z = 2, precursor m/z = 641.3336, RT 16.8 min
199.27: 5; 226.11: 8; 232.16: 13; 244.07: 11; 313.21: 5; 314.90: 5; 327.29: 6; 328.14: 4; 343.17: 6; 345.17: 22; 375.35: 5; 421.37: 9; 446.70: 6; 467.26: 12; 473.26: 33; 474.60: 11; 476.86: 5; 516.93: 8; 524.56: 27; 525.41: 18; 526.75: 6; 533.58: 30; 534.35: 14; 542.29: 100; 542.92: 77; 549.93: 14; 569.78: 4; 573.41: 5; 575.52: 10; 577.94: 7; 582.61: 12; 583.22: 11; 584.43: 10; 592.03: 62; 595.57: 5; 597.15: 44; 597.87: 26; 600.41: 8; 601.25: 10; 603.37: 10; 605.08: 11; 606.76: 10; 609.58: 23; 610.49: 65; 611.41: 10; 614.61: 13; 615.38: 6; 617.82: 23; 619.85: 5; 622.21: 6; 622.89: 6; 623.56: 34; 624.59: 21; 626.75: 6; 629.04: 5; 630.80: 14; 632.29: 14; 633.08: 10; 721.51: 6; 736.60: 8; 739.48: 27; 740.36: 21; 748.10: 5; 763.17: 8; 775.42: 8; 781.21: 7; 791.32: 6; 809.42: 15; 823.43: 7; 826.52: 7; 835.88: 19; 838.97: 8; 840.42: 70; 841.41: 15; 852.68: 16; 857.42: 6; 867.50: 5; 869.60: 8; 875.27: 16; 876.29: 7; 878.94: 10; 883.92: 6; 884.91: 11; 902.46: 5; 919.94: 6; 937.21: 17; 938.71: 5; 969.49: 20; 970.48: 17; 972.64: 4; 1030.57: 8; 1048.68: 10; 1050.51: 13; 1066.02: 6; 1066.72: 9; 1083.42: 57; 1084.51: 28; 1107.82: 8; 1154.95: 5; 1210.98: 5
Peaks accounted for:
y2 +GR	232.16
y3 +L	345.17
y4 +Q	473.26
y5 +H	610.49
y6 +E	739.48
y7 +T	840.42
y8 +E	969.49
y9 +N	1083.42
y9++	542.29
y10++ +V	592.03
b2 +VV	199.27
b3 +N	313.21
b7	809.42
b9 +QL	1050.51
y3-H2O	327.29
y7-NH3	823.43
b7-H2O	791.32
prec-H2O++	632.29
y5 13C	611.41
y7 13C	841.41
y9 13C	1084.51
Best candidate: VVNETEHQLGR
ID confidence: 99%
Not ruled out: none in contention
Modifications: none | Formula: C53H88N18O19 | Calculated mass: 1280.6473 Da | Error: +4.2 ppm | Backbone bonds with an ion: 9 of 10 | Protein match: Non-canonical E2 ubiquitin-conjugating enzyme C-terminal domain-containing protein (Tb11.01.1640, Q383U1) | Protein's organism: Trypanosoma brucei | Order not shown by the fragments: G10-R11

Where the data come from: The material is from Trypanosoma brucei. Experimental condition: material: cell lysate; treatment: affinity pull-down with TbUMSBP2 bait; extract: high-salt eluate, SDS-PAGE gel band, tryptic digest. Protease used: trypsin. How were the spectra acquired? On LTQ Orbitrap, using CID. Fragment tolerance: 0.5 m/z.